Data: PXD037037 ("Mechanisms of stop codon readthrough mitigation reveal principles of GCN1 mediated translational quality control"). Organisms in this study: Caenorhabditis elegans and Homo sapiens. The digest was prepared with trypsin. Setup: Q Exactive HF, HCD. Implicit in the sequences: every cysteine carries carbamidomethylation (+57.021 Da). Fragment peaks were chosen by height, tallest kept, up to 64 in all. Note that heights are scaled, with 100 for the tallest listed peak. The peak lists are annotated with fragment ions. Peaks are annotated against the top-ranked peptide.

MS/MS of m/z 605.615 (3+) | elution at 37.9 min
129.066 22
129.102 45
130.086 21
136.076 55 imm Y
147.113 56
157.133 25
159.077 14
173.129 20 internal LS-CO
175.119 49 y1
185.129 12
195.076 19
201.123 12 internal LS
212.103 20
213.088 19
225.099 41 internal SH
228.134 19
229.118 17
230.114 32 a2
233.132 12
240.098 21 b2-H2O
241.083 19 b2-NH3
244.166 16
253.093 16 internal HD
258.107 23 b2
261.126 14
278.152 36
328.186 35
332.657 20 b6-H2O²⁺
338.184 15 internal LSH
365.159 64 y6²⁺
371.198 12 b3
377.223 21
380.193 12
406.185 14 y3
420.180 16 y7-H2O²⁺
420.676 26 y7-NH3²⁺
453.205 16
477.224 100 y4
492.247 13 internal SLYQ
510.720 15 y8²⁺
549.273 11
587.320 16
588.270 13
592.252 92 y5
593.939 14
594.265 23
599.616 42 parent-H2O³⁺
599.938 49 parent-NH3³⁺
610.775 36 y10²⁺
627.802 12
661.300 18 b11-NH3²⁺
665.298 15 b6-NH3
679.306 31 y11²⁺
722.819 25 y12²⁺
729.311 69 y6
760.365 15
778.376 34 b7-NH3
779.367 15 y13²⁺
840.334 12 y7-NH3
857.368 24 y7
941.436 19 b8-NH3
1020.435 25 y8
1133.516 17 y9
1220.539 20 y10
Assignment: QELSHSLYQHDAACR - 0.99
Chemical formula: C75H115N25O26S; Monoisotopic mass: 1813.8166 Da; Cleavages seen: 12 of 14; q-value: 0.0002; Protein: Pre-mRNA-processing factor 19 (prp-19, Q10051); Position in protein: 102-116; Organism: Caenorhabditis elegans; Precursor neutral mass: 1813.823 Da